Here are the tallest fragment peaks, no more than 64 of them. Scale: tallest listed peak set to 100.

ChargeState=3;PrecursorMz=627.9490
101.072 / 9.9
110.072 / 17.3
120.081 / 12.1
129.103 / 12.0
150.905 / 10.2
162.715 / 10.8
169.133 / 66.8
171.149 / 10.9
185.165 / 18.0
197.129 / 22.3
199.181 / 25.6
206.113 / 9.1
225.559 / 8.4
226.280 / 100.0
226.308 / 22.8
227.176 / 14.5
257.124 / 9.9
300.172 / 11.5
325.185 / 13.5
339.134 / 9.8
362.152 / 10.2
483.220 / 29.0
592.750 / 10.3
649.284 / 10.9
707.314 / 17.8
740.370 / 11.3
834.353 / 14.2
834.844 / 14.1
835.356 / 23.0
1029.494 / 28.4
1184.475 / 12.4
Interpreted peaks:
257.124  y2 +HT
483.220  y4 +PE
707.314  y6 +SH
835.356  y7 +Q
1184.475  y10 +SC(+45.99)L
592.750  y10^2
649.284  y11^2 +L
197.129  b2 +PV
325.185  b3 +Q
834.353  y14-H2O^2
834.844  y14-NH3^2
169.133  a2
101.072  immonium Q
110.072  immonium H
Call: PVQEMLSC(+45.99)LQSHPEHT
Confidence: confident, 99%
PTMs: methylthio (MMTS) blocking on C8
Molecular formula: C78H124N22O26S3
Theoretical neutral mass: 1880.8219 Da
Error: +1.7 ppm
Backbone bonds with an ion: 8 of 15
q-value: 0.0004
From protein: Glycerol-3-phosphate dehydrogenase 1-like protein (GPD1L, Q8N335)
Location: 336-351
Measured neutral mass: 1880.825 Da
Residues the ladder does not order: P1-V2, E4-M5, S7-L9, S11-H12, P13-E14, H15-T16

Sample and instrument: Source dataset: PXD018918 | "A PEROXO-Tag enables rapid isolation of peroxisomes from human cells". Source species: Homo sapiens. The study introduces a peroxisome-targeted 3XHA epitope tag (PEROXO-Tag) and an anti-HA immunoprecipitation workflow for rapid isolation of peroxisomes from HEK293T cells, characterised by proteomics. Digestion enzyme: trypsin. Spectrometer: Q Exactive HF-X.